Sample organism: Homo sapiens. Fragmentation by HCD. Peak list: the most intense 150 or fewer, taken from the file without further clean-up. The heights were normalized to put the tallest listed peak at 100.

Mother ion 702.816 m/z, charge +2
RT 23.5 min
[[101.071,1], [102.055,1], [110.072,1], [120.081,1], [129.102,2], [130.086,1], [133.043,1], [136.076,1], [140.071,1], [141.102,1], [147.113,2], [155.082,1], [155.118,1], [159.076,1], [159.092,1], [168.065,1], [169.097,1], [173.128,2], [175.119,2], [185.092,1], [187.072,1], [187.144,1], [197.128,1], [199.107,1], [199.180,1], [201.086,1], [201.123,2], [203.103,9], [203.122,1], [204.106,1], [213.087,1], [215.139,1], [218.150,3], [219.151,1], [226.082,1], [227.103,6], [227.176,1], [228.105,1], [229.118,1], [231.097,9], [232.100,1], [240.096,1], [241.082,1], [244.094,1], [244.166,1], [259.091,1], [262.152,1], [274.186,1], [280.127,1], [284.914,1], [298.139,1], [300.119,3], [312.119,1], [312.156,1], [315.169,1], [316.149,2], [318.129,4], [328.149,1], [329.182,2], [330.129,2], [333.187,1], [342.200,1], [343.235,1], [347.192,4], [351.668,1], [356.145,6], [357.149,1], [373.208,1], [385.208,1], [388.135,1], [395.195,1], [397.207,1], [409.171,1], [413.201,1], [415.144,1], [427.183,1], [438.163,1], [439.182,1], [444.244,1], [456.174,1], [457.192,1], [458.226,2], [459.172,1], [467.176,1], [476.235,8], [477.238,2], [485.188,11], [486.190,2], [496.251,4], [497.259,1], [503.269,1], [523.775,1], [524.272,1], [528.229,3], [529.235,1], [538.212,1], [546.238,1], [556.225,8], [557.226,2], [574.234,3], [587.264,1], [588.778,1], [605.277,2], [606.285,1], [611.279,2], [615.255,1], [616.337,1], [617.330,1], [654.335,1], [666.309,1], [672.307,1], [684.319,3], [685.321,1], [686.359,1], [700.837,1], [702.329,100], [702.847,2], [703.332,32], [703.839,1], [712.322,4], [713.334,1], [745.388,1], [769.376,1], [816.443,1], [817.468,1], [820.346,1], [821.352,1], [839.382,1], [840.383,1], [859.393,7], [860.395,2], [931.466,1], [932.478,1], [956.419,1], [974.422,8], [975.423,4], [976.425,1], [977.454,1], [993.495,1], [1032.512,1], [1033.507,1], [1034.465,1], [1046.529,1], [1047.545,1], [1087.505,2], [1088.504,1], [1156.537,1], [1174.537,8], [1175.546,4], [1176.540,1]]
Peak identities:
ion	m/z
y1 +R	175.119
y2 +S	262.152
y3 +A	333.187
y4 +Y	496.251
y5 +D	611.279
y6 +T	712.322
y7 +F	859.393
y8 +D	974.422
y9 +L	1087.505
y10 +S	1174.537
b2 +TE	231.097
b3 +S	318.129
b5 +LD	546.238
y8-H2O	956.419
y10-H2O	1156.537
b2-H2O	213.087
b3-H2O	300.119
b4-H2O	413.201
b5-H2O	528.229
a2	203.103
int SLD-H2O	298.139
int SLD	316.149
int LDFT	477.238
E immonium	102.055
F immonium	120.081
Y immonium	136.076
a2 13C	204.106
b2 13C	232.100
y4 13C	497.259
b5-H2O 13C	529.235
y7 13C	860.395
y8 13C	975.423
y8 13C2	976.425
y9 13C	1088.504
y10 13C	1175.546
y10 13C2	1176.540
Proposed peptide: TESLDFTDYASR (99%)
Mods: none; Chemical formula: C60H89N15O24; Matched intensity: 26%; Bond coverage: 10 of 11; Precursor neutral mass: 1403.617 Da